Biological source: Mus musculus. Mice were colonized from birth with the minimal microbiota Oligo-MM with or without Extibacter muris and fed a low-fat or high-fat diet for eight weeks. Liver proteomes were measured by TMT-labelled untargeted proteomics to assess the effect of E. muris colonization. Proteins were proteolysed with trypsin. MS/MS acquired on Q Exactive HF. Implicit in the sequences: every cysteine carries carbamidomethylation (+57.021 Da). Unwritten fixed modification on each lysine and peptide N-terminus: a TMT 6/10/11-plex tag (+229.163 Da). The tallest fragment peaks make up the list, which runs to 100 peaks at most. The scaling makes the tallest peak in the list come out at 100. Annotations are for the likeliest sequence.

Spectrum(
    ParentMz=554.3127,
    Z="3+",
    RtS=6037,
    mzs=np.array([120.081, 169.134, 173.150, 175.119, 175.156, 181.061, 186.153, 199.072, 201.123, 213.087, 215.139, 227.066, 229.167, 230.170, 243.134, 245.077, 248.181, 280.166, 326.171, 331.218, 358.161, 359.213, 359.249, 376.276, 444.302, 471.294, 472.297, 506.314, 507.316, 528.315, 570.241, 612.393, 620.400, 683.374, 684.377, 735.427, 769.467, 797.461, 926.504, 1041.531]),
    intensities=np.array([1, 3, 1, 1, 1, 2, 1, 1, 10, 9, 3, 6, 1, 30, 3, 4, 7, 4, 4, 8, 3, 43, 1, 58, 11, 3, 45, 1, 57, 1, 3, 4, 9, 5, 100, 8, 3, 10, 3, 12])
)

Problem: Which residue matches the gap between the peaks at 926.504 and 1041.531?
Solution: That is a gap of 115.027, so it matches aspartate (D) (residue mass 115.027).

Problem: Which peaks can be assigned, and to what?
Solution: {"int(PD)": 213.087, "int(LE-CO)": 215.139, "int(ED-H2O)": 227.066, "tag ion": 230.170, "int(LE)": 243.134, "int(ED)": 245.077, "int(LPD)": 326.171, "a1": 331.218, "int(DLE)": 358.161, "b1": 359.213, "y1-NH3": 359.249, "y1": 376.276, "a2": 444.302, "b2": 472.297, "y2": 507.316, "int(PDLED)": 570.241, "y3": 620.400, "b4": 684.377, "y4": 735.427, "a5": 769.467, "b5": 797.461, "b6": 926.504, "b7": 1041.531}

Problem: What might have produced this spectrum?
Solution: ELPDLEDLMK (very strong)